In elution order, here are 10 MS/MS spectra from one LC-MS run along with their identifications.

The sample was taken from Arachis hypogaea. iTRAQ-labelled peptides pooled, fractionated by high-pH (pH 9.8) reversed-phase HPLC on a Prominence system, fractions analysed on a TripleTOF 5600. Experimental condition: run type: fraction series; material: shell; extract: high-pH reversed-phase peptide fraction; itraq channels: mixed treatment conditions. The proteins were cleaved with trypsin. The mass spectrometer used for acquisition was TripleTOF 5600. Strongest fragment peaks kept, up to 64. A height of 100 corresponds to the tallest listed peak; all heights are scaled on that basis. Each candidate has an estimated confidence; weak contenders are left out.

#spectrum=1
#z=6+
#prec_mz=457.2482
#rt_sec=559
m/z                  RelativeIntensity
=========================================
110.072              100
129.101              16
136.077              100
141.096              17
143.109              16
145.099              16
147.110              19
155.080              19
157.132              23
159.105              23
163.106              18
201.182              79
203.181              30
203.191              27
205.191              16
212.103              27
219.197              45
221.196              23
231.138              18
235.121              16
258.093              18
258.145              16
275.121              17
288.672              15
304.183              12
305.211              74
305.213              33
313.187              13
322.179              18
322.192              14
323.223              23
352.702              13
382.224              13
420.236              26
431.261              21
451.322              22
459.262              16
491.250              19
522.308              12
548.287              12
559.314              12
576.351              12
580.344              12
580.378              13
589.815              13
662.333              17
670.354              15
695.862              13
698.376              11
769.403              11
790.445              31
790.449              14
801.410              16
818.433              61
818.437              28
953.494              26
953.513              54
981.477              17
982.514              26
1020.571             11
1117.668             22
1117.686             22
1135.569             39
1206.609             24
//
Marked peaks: 451.322 -> y1, 288.672 -> b2++, 352.702 -> b3++, 818.437 -> b4, 491.250 -> b5++, 1135.569 -> b7, 1206.609 -> b8, 695.862 -> b10++, 559.314 -> b2-NH3, 801.410 -> b4-NH3, 790.445 -> a4, 313.187 -> internal GAIA, 110.072 -> immonium H, 136.077 -> immonium Y, 305.211 -> tag ion
Ranked matches:
1. [iTRAQ8plex]-RDQNYPGAIAIHHPNVAEK[iTRAQ8plex] (90%)
Explained intensity: 33%
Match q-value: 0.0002

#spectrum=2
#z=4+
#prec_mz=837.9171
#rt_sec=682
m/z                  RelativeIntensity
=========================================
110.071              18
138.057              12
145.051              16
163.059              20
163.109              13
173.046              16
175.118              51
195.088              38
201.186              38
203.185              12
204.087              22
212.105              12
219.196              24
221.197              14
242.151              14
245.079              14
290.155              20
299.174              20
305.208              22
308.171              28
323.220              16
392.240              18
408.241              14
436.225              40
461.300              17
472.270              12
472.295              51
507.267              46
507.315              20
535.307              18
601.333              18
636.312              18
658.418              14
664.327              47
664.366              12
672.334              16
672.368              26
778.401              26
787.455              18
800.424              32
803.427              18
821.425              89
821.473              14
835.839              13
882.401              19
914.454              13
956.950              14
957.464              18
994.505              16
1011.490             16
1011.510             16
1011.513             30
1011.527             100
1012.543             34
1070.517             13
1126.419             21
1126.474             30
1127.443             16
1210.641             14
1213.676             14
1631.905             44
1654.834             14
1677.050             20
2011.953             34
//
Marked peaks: 175.118 -> y1, 472.295 -> y4, 601.333 -> y5, 672.368 -> y6, 800.424 -> y7, 914.454 -> y8, 1011.527 -> y9, 1210.641 -> y11, 392.240 -> b1, 1654.834 -> b9, 994.505 -> y9-NH3, 299.174 -> internal VQA, 658.418 -> internal PK[iTRAQ8plex]Q
Ranked matches:
1. [iTRAQ8plex]-SNEMDEDPK[iTRAQ8plex]QEVQAQPNQAEPTVR (90%)
Explained intensity: 25%
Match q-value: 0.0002

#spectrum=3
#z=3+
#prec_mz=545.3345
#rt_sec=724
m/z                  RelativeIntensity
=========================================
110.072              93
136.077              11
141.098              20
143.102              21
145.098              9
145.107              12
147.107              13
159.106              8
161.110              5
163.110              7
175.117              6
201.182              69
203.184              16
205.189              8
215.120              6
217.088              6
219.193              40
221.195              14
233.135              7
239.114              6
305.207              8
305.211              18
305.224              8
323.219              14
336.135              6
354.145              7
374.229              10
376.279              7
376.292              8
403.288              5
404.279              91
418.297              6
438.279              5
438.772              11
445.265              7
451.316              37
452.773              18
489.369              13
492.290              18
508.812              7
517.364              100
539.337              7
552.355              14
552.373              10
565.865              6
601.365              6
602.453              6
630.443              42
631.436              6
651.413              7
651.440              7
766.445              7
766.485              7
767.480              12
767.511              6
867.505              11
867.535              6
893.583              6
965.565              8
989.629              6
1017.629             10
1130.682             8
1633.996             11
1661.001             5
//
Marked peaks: 451.316 -> y1, 552.373 -> y2, 651.440 -> y3, 867.505 -> y5, 404.279 -> b1, 517.364 -> b2, 630.443 -> b3, 767.511 -> b4, 492.290 -> b6++, 965.565 -> b6-H2O, 376.292 -> a1, 489.369 -> a2, 602.453 -> a3, 539.337 -> parent-H2O+++, 1633.996 -> parent, 239.114 -> internal HT, 110.072 -> immonium H, 305.211 -> tag ion
Ranked matches:
1. [iTRAQ8plex]-VLIHTDVTK[iTRAQ8plex] (99%)
Explained intensity: 50%
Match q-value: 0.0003

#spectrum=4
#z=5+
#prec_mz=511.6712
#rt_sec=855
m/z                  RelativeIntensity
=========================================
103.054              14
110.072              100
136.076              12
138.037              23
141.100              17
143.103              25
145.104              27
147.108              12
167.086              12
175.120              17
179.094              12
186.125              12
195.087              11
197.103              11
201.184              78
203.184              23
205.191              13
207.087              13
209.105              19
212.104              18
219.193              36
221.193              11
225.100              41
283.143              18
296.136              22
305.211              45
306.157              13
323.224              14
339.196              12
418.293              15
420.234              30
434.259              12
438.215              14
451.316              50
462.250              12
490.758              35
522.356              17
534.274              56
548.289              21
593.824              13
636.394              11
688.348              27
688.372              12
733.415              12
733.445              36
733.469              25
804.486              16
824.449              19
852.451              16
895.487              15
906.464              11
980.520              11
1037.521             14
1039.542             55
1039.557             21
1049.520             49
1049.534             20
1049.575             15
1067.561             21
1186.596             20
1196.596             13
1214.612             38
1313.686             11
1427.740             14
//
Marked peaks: 451.316 -> y1, 522.356 -> y2, 636.394 -> y3, 733.445 -> y4, 804.486 -> y5, 420.234 -> b1, 852.451 -> b4, 462.250 -> b5++, 980.520 -> b6, 490.758 -> b6++, 1067.561 -> b7, 534.274 -> b7++, 1214.612 -> b8, 1313.686 -> b9, 1427.740 -> b10, 688.348 -> b3-NH3, 906.464 -> b5-NH3, 1049.534 -> b7-H2O, 1196.596 -> b8-H2O, 1039.542 -> a7, 296.136 -> internal SHA, 306.157 -> internal HAP, 110.072 -> immonium H, 305.211 -> tag ion
Ranked matches:
1. [iTRAQ8plex]-DREFAGSFVNVSHAPNAK[iTRAQ8plex] (99%)
Explained intensity: 47%
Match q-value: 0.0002

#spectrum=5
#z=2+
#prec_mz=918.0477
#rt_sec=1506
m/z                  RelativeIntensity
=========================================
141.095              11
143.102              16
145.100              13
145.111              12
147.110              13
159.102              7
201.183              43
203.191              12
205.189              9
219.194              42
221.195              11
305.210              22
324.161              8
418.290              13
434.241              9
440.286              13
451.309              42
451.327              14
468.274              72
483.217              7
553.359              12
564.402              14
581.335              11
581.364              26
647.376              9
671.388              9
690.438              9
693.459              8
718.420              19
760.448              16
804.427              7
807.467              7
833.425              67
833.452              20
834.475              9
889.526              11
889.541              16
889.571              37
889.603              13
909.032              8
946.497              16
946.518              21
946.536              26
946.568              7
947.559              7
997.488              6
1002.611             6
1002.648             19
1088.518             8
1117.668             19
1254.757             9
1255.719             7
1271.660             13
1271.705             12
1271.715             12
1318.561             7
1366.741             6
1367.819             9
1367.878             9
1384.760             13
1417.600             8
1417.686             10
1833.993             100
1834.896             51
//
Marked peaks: 451.327 -> y1, 564.402 -> y2, 693.459 -> y3, 889.571 -> y5, 1002.648 -> y6, 1117.668 -> y7, 1254.757 -> y8, 1367.819 -> y9, 468.274 -> b1, 581.364 -> b2, 718.420 -> b3, 833.452 -> b4, 946.536 -> b5, 1271.705 -> b8, 1384.760 -> b9, 1366.741 -> b9-H2O, 440.286 -> a1, 553.359 -> a2, 690.438 -> a3, 909.032 -> parent-H2O++
Ranked matches:
1. [iTRAQ8plex]-YLHDLPVEIK[iTRAQ8plex] (99%)
Explained intensity: 33%
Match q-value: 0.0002

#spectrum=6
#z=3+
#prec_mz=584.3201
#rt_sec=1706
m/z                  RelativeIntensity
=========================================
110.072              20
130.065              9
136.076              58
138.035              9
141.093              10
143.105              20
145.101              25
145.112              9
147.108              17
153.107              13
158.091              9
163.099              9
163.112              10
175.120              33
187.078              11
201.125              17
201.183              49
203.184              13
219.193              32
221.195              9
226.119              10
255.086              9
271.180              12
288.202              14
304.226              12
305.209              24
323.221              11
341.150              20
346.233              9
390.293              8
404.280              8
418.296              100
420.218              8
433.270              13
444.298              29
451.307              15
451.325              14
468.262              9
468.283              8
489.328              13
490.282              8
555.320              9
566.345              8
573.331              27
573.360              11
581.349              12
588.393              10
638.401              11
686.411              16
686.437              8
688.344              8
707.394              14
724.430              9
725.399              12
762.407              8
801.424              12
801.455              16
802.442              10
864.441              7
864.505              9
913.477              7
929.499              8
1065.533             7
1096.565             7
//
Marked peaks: 175.120 -> y1, 288.202 -> y2, 444.298 -> y4, 573.331 -> y5, 686.411 -> y6, 801.455 -> y7, 929.499 -> y8, 418.296 -> b1, 581.349 -> b2, 725.399 -> b4, 1065.533 -> b7, 158.091 -> y1-NH3, 271.180 -> y2-NH3, 555.320 -> y5-H2O, 1096.565 -> y10-NH3, 707.394 -> b4-H2O, 390.293 -> a1, 136.076 -> immonium Y, 305.209 -> tag ion
Ranked matches:
1. [iTRAQ8plex]-LYGSPQDIEGVIR (99%)
Explained intensity: 42%
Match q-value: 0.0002

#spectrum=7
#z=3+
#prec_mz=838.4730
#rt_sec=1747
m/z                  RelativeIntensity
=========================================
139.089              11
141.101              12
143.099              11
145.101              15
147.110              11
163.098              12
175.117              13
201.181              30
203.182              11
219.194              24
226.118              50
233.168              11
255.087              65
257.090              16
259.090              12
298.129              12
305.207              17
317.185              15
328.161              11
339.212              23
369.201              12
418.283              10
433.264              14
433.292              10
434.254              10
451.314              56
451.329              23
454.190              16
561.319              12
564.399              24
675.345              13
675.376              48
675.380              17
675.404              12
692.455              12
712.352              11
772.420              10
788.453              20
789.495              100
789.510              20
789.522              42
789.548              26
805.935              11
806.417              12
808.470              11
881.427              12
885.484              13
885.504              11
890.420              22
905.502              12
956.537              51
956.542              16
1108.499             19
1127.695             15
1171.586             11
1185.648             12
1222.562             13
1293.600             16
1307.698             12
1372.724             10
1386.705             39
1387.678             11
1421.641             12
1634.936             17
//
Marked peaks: 451.314 -> y1, 564.399 -> y2, 692.455 -> y3, 789.510 -> y4, 1127.695 -> y7, 433.264 -> b1, 561.319 -> b2, 675.376 -> b3, 772.420 -> b4, 885.504 -> b5, 956.542 -> b6, 1386.705 -> b10
Ranked matches:
1. [iTRAQ8plex]-QQNPLALDSDPQLPQIK[iTRAQ8plex] (99%)
Explained intensity: 22%
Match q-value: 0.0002

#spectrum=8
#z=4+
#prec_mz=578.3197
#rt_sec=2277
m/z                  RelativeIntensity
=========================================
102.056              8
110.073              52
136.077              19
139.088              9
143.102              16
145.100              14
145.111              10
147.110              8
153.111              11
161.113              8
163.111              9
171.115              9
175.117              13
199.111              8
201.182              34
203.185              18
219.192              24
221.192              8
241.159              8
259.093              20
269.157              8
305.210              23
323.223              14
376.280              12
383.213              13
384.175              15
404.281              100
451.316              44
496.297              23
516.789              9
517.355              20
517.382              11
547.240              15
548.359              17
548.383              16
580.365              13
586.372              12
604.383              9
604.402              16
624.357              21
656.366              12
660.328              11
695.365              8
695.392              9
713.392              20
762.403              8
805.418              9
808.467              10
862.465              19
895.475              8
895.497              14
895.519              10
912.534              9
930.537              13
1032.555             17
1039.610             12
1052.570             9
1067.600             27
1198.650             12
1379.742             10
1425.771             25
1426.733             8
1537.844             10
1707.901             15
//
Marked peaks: 451.316 -> y1, 580.365 -> y2, 695.392 -> y3, 808.467 -> y4, 895.497 -> y5, 1032.555 -> y6, 516.789 -> y6++, 1379.742 -> y9, 805.418 -> y11++, 404.281 -> b1, 517.355 -> b2, 604.402 -> b3, 376.280 -> a1, 102.056 -> immonium E, 110.073 -> immonium H, 305.210 -> tag ion
Ranked matches:
1. [iTRAQ8plex]-VLSPTESFIHSLDEK[iTRAQ8plex] (99%)
Explained intensity: 36%
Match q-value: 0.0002

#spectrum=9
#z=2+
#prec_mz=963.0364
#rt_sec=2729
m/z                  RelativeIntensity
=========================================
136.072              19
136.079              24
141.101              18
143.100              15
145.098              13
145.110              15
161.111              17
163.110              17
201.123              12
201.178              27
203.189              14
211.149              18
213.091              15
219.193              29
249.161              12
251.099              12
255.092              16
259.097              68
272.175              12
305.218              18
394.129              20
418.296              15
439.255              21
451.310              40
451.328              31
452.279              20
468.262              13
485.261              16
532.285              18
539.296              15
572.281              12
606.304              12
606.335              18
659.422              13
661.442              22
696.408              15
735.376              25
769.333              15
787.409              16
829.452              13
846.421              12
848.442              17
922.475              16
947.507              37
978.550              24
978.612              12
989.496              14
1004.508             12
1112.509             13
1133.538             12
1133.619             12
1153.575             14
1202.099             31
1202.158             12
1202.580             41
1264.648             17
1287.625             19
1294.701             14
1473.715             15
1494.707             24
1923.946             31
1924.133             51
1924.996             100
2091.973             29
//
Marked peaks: 451.310 -> y1, 661.442 -> y3, 978.550 -> y6, 606.304 -> b2, 735.376 -> b3, 848.442 -> b4, 947.507 -> b5, 1004.508 -> b6
Ranked matches:
1. [iTRAQ8plex]-WDELVGEMPLK[iTRAQ8plex] (90%)
Explained intensity: 14%
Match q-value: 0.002

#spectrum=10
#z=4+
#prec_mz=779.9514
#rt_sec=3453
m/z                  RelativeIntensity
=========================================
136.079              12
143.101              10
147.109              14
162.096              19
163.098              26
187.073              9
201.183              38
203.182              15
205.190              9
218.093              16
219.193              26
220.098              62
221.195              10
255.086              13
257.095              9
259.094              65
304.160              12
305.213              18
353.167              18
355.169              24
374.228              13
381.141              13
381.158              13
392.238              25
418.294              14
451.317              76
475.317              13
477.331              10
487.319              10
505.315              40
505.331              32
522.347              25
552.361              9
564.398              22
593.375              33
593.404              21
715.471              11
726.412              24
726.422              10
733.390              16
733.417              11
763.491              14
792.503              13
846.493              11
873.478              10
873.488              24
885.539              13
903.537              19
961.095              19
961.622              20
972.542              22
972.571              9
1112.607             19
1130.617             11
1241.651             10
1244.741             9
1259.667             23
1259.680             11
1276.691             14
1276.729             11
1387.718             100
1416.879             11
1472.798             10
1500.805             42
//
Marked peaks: 451.317 -> y1, 522.347 -> y2, 763.491 -> y5, 418.294 -> b1, 475.317 -> b2, 726.422 -> b4, 873.488 -> b5, 972.571 -> b6, 1130.617 -> b8, 1259.667 -> b9, 1387.718 -> b10, 1500.805 -> b11, 505.331 -> y2-NH3, 1112.607 -> b8-H2O, 1241.651 -> b9-H2O, 305.213 -> tag ion
Ranked matches:
1. [iTRAQ8plex]-LGHNFVGTEQILLGLIGEGTGIAAK[iTRAQ8plex] (99%)
Explained intensity: 33%
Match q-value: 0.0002